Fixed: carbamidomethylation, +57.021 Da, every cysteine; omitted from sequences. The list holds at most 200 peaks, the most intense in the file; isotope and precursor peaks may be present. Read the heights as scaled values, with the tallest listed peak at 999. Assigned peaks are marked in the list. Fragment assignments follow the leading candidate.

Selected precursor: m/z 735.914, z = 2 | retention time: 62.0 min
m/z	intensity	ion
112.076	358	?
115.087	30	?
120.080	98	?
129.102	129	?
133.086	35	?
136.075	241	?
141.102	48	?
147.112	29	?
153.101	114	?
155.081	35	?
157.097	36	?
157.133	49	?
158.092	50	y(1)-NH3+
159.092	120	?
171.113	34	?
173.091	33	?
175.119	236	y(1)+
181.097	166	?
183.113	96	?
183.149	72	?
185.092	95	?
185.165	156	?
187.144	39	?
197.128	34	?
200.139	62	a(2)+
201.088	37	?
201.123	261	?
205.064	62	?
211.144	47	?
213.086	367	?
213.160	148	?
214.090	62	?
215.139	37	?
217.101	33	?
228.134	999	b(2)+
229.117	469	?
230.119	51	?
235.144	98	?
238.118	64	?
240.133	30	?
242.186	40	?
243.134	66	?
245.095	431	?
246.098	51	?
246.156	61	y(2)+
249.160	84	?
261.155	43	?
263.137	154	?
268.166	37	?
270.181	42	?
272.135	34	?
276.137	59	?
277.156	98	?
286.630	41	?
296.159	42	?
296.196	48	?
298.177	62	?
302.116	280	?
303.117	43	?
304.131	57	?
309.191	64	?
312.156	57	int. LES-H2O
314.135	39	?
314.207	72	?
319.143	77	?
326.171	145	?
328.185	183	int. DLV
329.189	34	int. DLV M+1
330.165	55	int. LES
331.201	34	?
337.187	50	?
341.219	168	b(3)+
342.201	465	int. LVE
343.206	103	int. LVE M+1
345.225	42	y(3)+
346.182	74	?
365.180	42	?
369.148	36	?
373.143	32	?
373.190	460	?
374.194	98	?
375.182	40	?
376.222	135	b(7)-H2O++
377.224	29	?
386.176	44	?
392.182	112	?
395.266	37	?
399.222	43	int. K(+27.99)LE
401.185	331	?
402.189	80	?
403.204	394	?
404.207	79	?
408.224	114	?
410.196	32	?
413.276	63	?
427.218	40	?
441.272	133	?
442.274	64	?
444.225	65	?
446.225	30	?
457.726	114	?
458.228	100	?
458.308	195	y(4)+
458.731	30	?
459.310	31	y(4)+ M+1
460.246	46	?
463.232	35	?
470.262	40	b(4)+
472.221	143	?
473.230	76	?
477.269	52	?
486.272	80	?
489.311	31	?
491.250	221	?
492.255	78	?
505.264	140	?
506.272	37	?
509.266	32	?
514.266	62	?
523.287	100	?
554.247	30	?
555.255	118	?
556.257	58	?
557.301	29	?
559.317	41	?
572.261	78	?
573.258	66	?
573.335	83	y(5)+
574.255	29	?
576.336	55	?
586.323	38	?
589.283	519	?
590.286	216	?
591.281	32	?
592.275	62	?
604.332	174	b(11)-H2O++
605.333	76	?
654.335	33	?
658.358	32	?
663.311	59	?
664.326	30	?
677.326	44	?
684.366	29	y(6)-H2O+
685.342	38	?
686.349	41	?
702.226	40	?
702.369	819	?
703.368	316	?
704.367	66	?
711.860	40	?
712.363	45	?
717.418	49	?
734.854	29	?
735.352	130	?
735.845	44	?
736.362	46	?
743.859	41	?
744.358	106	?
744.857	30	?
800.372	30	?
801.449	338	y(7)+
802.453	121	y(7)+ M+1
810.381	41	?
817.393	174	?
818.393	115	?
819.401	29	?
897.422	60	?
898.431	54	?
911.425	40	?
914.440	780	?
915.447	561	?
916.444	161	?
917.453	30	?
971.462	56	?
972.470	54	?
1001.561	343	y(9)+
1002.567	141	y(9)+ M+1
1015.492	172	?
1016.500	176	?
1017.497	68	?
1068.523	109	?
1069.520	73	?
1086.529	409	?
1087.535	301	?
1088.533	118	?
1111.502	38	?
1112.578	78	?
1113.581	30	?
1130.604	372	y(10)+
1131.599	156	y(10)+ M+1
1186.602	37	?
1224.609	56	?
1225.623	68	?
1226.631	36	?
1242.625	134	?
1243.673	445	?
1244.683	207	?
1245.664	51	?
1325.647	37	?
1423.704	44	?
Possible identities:
1. AK(+27.99)LESLVEDLVAR: 85%
2. (+27.99)-AKLESLVEDLVAR: 5%
Molecular formula: C64H111N17O22
Monoisotopic mass: 1469.8090 Da
Precursor neutral mass: 1469.813 Da
Residues whose order the peaks leave open: A1-K2, S5-L6, V7-E8

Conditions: The peptides come from proteins digested with trypsin. Fragment spectra were generated by HCD and measured on Q Exactive.